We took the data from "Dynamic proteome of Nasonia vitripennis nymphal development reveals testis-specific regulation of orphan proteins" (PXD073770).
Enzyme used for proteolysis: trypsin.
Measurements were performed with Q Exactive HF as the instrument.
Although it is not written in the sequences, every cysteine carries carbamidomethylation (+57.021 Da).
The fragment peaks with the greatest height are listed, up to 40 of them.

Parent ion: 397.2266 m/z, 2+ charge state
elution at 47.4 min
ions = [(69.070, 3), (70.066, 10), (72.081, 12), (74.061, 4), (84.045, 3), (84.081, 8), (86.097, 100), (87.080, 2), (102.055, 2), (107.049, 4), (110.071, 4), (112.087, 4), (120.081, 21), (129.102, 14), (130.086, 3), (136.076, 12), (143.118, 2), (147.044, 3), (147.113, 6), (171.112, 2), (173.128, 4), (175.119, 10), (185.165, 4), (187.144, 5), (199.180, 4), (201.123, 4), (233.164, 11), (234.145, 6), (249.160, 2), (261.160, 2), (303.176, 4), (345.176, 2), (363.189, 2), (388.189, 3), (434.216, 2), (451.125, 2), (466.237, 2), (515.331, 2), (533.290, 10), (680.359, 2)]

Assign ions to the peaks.
84.045 is imm(E-H2O); 84.081 is imm(K-NH3); 86.097 is imm(L/I); 102.055 is imm(E); 120.081 is imm(F); 129.102 is y1-H2O; 130.086 is y1-NH3; 143.118 is GI-CO internal; 147.113 is y1; 171.112 is GI internal; 233.164 is a2; 234.145 is y2; 261.160 is b2; 345.176 is y3-H2O; 363.189 is y3; 533.290 is y5; 680.359 is y6

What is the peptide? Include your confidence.
IFGIESK 0.99

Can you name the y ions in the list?
y1, y2, y3, y5 and y6.

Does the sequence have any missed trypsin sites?
No.

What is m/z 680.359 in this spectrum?
Assignment for m/z 680.359: y6, i.e. the last 6 residues (FGIESK), charge 1+.